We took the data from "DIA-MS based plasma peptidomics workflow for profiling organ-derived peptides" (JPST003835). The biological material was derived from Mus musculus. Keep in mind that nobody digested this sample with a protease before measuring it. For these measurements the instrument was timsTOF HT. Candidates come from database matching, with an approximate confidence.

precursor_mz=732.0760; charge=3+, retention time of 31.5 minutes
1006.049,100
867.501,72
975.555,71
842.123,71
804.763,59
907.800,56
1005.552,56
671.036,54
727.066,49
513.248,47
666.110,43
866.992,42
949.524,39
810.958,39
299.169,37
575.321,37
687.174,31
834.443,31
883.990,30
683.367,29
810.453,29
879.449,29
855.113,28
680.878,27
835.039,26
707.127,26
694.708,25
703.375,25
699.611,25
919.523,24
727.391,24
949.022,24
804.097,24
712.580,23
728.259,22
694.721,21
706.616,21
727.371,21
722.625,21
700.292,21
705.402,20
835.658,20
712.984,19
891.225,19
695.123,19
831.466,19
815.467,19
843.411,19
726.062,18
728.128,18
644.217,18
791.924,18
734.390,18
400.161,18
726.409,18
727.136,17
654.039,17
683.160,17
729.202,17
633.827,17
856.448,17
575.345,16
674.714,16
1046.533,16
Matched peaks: 1046.533 y8; 810.453 y13(2+); 866.992 y14(2+); 1005.552 y16(2+); 299.169 b3; 575.321 b5; 975.555 b16(2+); 810.958 y13(2+) 13C; 867.501 y14(2+) 13C; 1006.049 y16(2+) 13C
Best hit: LANYILFKGKWKKPFDPE
Estimated confidence: fairly confident, 90%
Monoisotopic mass: 2193.1986 Da; Intensity explained: 26%; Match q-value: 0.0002; Observed mass: 2193.206 Da; Residues whose order the peaks leave open: L1-A2, L6-K10, W11-D16, P17-E18